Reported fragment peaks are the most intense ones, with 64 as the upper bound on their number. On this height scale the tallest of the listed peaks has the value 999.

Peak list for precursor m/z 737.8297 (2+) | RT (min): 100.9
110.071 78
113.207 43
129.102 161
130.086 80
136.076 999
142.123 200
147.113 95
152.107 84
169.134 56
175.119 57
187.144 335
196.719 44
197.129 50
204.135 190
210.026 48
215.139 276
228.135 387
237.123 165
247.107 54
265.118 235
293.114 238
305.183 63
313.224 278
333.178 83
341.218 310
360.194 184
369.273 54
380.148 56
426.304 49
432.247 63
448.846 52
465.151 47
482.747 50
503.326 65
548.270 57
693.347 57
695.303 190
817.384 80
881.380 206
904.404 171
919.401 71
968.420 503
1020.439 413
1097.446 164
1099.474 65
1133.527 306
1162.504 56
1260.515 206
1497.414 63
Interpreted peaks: 147.113 y1; 204.135 y2; 305.183 y3; 548.270 y5; 695.303 y6; 881.380 y7; 968.420 y8; 1097.446 y9; 1260.515 y10; 215.139 b2; 129.102 y1-H2O; 130.086 y1-NH3; 817.384 y7-CH4SO; 197.129 b2-H2O; 360.194 b3-H2O; 187.144 a2; 237.123 TY-CO internal; 247.107 TY-H2O internal; 265.118 TY internal; 293.114 YE internal; 380.148 YES internal; 136.076 Imm-Y
Best hit: LTYESWM[Oxidation]DQTGK
Reliability: 0.99
Mods: oxidation on M7
Formula: C64H95N15O23S
Monoisotopic mass: 1473.6446 Da
Error: +0.2 ppm
Share of listed intensity explained: 59%
Protein: Single-stranded DNA-binding protein (ssb, O25841)
Protein's organism: Helicobacter pylori
Neutral mass: 1473.645 Da
Order not shown by the fragments: L1-T2, D8-Q9

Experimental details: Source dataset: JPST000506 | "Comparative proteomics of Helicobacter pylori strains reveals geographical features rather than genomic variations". Digest: trypsin.